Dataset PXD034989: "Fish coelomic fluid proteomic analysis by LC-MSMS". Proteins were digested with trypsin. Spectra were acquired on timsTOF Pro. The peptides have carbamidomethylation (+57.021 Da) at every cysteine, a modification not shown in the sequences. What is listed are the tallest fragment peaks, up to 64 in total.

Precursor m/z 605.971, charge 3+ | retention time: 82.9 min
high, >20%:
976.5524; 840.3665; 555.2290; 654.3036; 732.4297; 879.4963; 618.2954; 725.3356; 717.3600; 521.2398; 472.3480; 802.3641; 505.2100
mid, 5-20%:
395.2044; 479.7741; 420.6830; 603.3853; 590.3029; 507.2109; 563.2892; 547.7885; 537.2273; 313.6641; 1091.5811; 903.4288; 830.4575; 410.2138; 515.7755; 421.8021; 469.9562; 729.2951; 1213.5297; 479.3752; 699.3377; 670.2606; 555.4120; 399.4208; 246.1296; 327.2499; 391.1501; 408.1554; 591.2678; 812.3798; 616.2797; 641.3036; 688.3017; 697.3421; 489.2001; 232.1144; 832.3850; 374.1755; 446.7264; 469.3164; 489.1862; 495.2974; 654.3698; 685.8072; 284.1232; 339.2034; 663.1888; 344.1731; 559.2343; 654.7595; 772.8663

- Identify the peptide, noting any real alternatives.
  SHGICVADPFEMIVLK (99%)

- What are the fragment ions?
  y8 at 976.5524, b8 at 840.3665, b5 at 555.2290, b6 at 654.3036, y6 at 732.4297, y7 at 879.4963, internal-PFEMI at 618.2954, b7 at 725.3356, internal-PFEMIV at 717.3600, internal-FEMI at 521.2398, y4 at 472.3480, internal-PFEM at 505.2100, b4 at 395.2044, y8-H2O^2 at 479.7741, b8^2 at 420.6830, y5 at 603.3853, b5-H2O at 537.2273, y9 at 1091.5811, b11 at 1213.5297, internal-FEM at 408.1554, a7 at 697.3421, internal-DPFE at 489.2001, internal-EMI at 374.1755, internal-ADP at 284.1232